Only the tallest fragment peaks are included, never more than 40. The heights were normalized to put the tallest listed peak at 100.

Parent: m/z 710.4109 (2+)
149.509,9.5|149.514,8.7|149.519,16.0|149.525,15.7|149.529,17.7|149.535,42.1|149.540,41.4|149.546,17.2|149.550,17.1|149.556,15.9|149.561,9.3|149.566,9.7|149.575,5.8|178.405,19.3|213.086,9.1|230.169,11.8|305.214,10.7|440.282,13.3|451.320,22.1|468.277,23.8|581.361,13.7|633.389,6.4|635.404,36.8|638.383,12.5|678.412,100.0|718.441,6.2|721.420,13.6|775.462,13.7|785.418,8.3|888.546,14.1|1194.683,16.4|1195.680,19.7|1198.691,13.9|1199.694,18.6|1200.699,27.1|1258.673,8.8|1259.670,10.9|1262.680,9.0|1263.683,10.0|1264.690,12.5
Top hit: [TMTpro]-YLGM[Oxidation]PSK[TMTpro]
ID confidence: near certain
Chemical formula: C52[13C]14H108N10[15N]4O17S
Calculated mass: 1418.8089 Da
Mass error: -1.1 ppm
From protein: Inactive dipeptidyl peptidase 10 (DPP10, Q8N608)
Observed mass: 1418.807 Da
Residues whose order the peaks leave open: P5-S6
Fragment annotation:
  451.320 y1
  635.404 y3
  468.277 b1
  581.361 b2
  638.383 b3
  785.418 b4
  718.441 y4-CH4SO
  775.462 y5-CH4SO
  888.546 y6-CH4SO
  721.420 b4-CH4SO
  440.282 a1
  678.412 precursor-CH4SO(2+)
  305.214 whole tag

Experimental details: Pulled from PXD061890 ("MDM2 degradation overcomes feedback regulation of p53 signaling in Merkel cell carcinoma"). organism=Homo sapiens. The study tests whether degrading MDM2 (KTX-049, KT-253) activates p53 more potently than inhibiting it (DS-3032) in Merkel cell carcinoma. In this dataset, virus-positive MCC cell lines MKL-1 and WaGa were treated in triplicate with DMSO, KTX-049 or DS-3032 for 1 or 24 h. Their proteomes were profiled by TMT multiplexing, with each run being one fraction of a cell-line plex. For digestion, trypsin was used. Tandem mass spectra were obtained on Orbitrap Fusion Lumos by means of HCD fragmentation.